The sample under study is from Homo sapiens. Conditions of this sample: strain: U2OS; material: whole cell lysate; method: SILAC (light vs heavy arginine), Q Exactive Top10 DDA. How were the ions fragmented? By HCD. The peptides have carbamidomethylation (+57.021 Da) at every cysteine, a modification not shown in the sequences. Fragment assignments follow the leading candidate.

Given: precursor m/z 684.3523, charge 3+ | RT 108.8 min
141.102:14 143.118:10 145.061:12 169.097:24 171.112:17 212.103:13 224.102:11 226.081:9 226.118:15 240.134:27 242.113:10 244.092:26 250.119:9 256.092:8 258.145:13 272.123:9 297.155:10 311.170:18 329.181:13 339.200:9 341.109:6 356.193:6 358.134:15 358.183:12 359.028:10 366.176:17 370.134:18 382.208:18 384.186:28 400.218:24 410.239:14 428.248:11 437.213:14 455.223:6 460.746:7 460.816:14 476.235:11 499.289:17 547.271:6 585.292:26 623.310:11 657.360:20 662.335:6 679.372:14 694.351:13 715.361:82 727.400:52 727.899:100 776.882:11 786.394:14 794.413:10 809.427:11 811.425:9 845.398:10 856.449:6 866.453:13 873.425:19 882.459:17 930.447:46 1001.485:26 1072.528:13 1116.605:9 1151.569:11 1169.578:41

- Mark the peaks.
  476.235 y4+, 547.271 y5+ +A, 715.361 y7+ +PA, 358.183 y7++, 786.394 y8+ +A, 873.425 y9+ +S, 437.213 y9++, 930.447 y10+ +G, 1001.485 y11+ +A, 1072.528 y12+ +A, 1169.578 y13+ +P, 585.292 y13++, 776.882 y18++, 171.112 b2+ +VA, 428.248 b5+ +VSA, 499.289 b6+ +A, 811.425 b10+, 882.459 b11+ +A, 258.145 y2-H2O+, 1151.569 y13-H2O+, 339.200 b4-H2O+, 410.239 b5-H2O+, 143.118 a2+, 141.102 AP-CO internal, 145.061 GS internal, 169.097 AP internal, 224.102 PGS-H2O internal, 226.118 APG internal, 240.134 AAP internal, 242.113 PGS internal, 272.123 AAE internal, 297.155 AAPG internal, 311.170 AAPA internal, 329.181 AVSA internal, 384.186 PGSAA internal, 455.223 PAAGSA internal

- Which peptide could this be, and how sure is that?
  VAVSAAPGSAAPAAGSAPAAAEEK
Estimated probability: 0.99
Could also be: nothing close

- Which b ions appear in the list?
  b2, b5, b6, b10 and b11.

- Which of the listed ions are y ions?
  y4, y5, y7, y8, y9, y10, y11, y12, y13 and y18.

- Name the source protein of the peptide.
  Large ribosomal subunit protein P2 (RPLP2, P05387), residues 71 to 94.